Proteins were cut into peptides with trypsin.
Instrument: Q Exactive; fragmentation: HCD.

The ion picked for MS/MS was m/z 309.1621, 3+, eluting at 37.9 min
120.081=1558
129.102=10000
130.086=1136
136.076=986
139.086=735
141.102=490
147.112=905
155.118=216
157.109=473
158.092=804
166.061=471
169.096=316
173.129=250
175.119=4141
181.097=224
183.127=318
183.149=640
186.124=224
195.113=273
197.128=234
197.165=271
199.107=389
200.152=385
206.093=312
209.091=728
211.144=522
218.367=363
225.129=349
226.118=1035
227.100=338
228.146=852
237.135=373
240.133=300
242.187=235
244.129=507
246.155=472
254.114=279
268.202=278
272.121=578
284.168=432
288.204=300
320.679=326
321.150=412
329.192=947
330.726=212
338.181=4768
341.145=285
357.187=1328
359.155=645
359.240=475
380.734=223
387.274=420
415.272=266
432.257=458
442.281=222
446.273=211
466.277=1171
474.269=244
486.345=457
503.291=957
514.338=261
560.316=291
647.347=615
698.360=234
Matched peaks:
immonium Y	136.076
y1-H2O+	157.109
y1-NH3+	158.092
y1+	175.119
y3-NH3++	225.129
b2-H2O+	226.118
b2-NH3+	227.100
b2+	244.129
y4++	284.168
y2+	338.181
b3-H2O+	341.145
b3+	359.155
y3+	466.277
Peptide: DKDTKYR - fairly high
Monoisotopic mass: 924.4665 Da | Mass error: -2.2 ppm | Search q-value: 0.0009 | Neutral mass: 924.464 Da